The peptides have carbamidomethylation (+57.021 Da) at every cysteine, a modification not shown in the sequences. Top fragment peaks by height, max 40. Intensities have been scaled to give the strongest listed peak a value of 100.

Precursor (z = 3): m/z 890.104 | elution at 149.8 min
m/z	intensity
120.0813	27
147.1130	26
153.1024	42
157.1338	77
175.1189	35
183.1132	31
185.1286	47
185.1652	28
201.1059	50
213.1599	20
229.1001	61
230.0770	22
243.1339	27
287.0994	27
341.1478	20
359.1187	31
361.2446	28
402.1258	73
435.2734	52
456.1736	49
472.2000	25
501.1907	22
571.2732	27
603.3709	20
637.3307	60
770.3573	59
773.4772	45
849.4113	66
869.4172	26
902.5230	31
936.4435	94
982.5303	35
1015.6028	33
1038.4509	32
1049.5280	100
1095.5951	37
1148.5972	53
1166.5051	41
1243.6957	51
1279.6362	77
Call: ALSAADHENEQMQPMIEGLELTLK [0.90]
Modified residues: none
Calculated monoisotopic mass: 2667.2884 Da
Intensity explained: 27%
Protein's organism: Proteus mirabilis
Neutral mass: 2667.290 Da
Order not fixed by the main ion series: A1-L2, S3-E10, M12-Q13, P14-M15, G18-L19, E20-L21, T22-L23
Peak labels:
147.1130 → y1
157.1338 → a2
185.1286 → b2
361.2446 → y3
501.1907 → int ENEQ
603.3709 → y5
773.4772 → y7
902.5230 → y8
1015.6028 → y9
1038.4509 → b10
1166.5051 → b11
1243.6957 → y11

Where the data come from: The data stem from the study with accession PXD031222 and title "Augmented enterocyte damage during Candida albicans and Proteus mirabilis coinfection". Species listed for the study: Candida albicans and Proteus mirabilis HI4320. The sample: strain: HI4320; medium: KBM cell culture medium; treatment: none (unconditioned medium); time: 5 h. Proteolysis: trypsin. Spectrometer: Q Exactive HF.